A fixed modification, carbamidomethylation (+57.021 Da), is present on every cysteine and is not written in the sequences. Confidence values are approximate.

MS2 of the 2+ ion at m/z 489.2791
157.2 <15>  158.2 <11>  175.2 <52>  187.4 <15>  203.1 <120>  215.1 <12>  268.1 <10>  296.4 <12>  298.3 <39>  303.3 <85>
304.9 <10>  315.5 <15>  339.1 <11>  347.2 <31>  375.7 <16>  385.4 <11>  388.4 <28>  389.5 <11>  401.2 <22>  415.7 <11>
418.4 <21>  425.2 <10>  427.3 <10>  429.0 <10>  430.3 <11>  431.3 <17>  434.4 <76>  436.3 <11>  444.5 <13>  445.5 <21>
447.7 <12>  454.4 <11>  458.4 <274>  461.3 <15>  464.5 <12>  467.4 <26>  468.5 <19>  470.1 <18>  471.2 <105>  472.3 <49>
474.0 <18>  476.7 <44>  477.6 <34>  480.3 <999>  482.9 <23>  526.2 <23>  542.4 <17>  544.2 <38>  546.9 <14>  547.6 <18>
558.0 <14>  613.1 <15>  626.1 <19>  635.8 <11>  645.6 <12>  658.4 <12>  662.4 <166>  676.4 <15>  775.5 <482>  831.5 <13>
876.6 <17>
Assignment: SSGRRSISK (0.75)
Fragment matches:
parent-H2O^2+	480.3
y(4)	434.4
b(2)	175.2
b(5)	544.2
y(3)	347.2
b(4)	388.4
b(5)-H2O	526.2

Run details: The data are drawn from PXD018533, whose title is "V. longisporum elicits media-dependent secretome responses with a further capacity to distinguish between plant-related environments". Species sampled: Verticillium longisporum. Recorded for this sample: strain: Vl43; material: culture supernatant (exoproteome); medium: simulated xylem medium; time: 4 days in test medium after 4 days pre-culture. Proteins were proteolysed with trypsin. Acquisition: CID on LTQ Orbitrap Velos. The fragment scans are low resolution (about ±0.5 m/z).